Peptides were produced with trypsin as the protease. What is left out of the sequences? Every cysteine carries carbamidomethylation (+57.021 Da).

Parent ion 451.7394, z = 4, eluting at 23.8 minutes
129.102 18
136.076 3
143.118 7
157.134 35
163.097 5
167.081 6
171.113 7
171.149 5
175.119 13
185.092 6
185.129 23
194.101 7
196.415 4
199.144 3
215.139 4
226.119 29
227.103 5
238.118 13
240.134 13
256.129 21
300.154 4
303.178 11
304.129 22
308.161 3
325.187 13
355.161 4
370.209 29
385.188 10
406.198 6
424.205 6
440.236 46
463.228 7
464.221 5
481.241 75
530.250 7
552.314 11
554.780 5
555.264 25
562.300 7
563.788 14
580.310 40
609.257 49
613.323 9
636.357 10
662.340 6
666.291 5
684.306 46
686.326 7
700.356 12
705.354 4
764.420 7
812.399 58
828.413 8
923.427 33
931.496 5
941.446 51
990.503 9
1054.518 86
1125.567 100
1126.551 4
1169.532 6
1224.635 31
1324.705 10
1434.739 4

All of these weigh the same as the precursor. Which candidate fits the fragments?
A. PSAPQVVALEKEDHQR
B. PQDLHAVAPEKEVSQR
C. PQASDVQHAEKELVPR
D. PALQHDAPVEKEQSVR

The answer is A.

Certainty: almost certain, 99%
Fragment matches: 143.12 -> internal VA-28, 157.13 -> internal AL-28, 167.08 -> b2-18, 171.11 -> internal VA, 171.15 -> internal VV-28, 175.12 -> y1, 185.09 -> b2, 185.13 -> internal AL, 199.14 -> internal VV, 226.12 -> internal PQ, 238.12 -> b3-18, 256.13 -> b3, 303.18 -> y2, 325.19 -> internal PQV, 440.24 -> y3, 463.23 -> b5-18, 481.24 -> b5, 552.31 -> b11-17^2, 555.26 -> y4, 562.30 -> b6-18, 580.31 -> b6, 666.29 -> y5-18, 684.31 -> y5, 812.40 -> y6, 923.43 -> y7-18, 941.45 -> y7, 1125.57 -> y9, 1224.64 -> y10, 1434.74 -> y12-17